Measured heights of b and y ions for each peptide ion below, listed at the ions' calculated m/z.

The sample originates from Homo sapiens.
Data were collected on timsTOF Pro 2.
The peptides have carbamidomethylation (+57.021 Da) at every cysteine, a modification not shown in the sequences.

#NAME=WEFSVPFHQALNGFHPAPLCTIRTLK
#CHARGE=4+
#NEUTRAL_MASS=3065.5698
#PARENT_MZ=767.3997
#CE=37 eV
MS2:
• 316.129	568 <b2>
• 361.245	679 <y3>
• 463.198	333 <b3>
• 515.743	679 <b8++>
• 517.346	372 <y4>
• 551.326	901 <y9++>
• 635.371	947 <y11++>
• 649.298	215 <b5>
• 703.900	947 <y12++>
• 731.477	398 <y6>
• 862.967	575 <y15++>
• 891.508	372 <y7>
• 899.428	333 <b15++>
• 955.027	359 <y17++>
• 1019.057	999 <y18++>
• 1101.645	483 <y9>
• 1172.682	424 <y10>
• 1209.647	803 <y21++>
• 1269.735	470 <y11>

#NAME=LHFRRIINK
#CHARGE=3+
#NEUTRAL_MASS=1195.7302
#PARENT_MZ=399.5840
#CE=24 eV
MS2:
• 261.156	130 <y2>
• 412.256	67 <b6++>
• 468.798	442 <b7++>
• 473.801	321 <y7++>
• 525.820	999 <b8++>
• 542.330	427 <y8++>
• 710.421	142 <b5>
• 823.505	194 <b6>

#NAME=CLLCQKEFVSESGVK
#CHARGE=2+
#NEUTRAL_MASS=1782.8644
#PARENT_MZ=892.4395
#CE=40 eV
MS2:
• 274.122	474 <b2>
• 606.309	618 <y6>
• 675.295	999 <b5>
• 852.446	533 <y8>
• 932.433	491 <b7>
• 1109.584	161 <y10>
• 1178.570	567 <b9>
• 1237.642	703 <y11>

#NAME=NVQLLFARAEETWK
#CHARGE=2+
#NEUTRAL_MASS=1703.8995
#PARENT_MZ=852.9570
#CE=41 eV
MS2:
• 342.177	745 <b3>
• 434.240	999 <y3>
• 455.261	475 <b4>
• 563.282	303 <y4>
• 692.325	647 <y5>
• 919.463	909 <y7>
• 1137.569	393 <y9>
• 1142.632	352 <b10>
• 1250.653	426 <y10>
• 1271.674	827 <b11>
• 1372.722	295 <b12>
• 1491.795	393 <y12>

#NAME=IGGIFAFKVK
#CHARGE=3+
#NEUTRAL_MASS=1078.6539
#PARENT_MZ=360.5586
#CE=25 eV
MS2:
• 246.181	340 <y2>
• 370.229	999 <y6++>
• 374.276	574 <y3>
• 521.345	673 <y4>
• 592.382	708 <y5>
• 739.450	85 <y6>

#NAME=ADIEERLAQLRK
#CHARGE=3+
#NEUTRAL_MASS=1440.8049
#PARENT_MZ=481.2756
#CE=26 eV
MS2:
• 300.155	218 <b3>
• 303.214	251 <y2>
• 414.217	151 <b7++>
• 442.793	280 <y7++>
• 449.735	192 <b8++>
• 507.314	661 <y8++>
• 544.357	182 <y4>
• 570.306	125 <b10++>
• 571.836	999 <y9++>
• 615.394	197 <y5>
• 628.378	457 <y10++>
• 648.357	151 <b11++>
• 685.891	376 <y11++>
• 714.342	362 <b6>
• 728.478	210 <y6>
• 827.426	128 <b7>